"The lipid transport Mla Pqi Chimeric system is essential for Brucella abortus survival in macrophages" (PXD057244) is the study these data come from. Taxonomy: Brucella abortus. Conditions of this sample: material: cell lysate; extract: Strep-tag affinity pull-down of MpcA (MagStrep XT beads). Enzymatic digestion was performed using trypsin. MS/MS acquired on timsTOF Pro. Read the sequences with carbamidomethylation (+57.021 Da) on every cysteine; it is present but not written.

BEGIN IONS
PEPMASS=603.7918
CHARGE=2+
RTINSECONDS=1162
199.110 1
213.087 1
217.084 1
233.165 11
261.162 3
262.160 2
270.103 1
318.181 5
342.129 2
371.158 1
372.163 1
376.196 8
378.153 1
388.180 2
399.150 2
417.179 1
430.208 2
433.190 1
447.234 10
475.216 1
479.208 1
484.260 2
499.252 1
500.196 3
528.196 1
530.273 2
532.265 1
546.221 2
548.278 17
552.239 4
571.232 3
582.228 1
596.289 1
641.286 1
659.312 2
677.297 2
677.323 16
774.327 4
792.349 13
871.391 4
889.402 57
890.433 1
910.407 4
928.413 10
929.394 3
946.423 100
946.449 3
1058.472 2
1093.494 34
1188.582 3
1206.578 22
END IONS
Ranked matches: {"IFGPDETASNR": "99%"}
Modifications: none
Formula: C51H79N15O19
Calculated mass: 1205.5677 Da
Precursor error: +1.1 ppm
Intensity explained: 87%
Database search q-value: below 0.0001
Organism: Brucella abortus
Observed mass: 1205.569 Da
Residues the ladder does not order: S9-R11
Labelled peaks: 946.423 (y9); 889.402 (y8); 1093.494 (y10); 1206.578 (p); 548.278 (y5); 677.323 (y6); 792.349 (y7); 233.165 (a2); 928.413 (y9-H2O); 447.234 (y4); 376.196 (y3); 318.181 (b3); 871.391 (y8-H2O); 774.327 (y7-H2O); 261.162 (b2); 929.394 (y9-NH3); 399.150 (internal GPDE); 659.312 (b6); 342.129 (internal PDE); 430.208 (y4-NH3); 530.273 (y5-H2O); 417.179 (internal FGPD); 641.286 (b6-H2O); 213.087 (internal PD)